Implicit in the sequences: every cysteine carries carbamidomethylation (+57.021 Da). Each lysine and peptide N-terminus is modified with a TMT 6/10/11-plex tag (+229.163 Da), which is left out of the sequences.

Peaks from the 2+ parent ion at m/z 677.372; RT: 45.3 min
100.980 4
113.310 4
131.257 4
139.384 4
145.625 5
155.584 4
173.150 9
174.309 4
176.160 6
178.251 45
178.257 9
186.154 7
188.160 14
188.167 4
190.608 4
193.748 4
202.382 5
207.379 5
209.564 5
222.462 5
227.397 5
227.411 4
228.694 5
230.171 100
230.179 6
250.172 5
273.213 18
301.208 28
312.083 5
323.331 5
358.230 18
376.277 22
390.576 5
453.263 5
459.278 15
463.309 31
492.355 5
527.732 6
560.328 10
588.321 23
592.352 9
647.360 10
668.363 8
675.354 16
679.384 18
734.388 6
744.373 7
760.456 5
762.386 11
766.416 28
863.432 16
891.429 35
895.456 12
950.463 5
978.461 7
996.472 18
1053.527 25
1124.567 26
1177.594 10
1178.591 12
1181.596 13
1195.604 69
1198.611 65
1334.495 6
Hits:
- AGTESSESK, probability 99%
Elemental formula: C50[13C]8H98N12[15N]2O22
Monoisotopic mass: 1352.7189 Da
Explained intensity: 53%
Protein match: 4Fe-4S ferredoxin iron-sulfur binding domain protein (Dhaf_3360, B8G2M8)
Position in protein: 41-49
Precursor neutral mass: 1352.729 Da
Order taken from the database: none
Explained peaks:
cleaved tag	230.171
a1	273.213
b1	301.208
b2	358.230
y1	376.277
b3	459.278
y2	463.309
a4	560.328
b4	588.321
y3	592.352
a5	647.360
parent-H2O^2+	668.363
b5	675.354
y4	679.384
a6	734.388
b6-H2O	744.373
b6	762.386
y5	766.416
a7	863.432
b7	891.429
y6	895.456
a8	950.463
b8	978.461
y8	1053.527

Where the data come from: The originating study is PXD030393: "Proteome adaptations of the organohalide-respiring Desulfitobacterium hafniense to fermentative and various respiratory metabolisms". organism=Desulfitobacterium hafniense DCB-2. Conditions of this sample: strain: DCB-2; material: cells; extract: OFF-Gel peptide fraction; fraction: 02. Proteolysis: trypsin. Spectra from Orbitrap Fusion Lumos, fragmentation method HCD.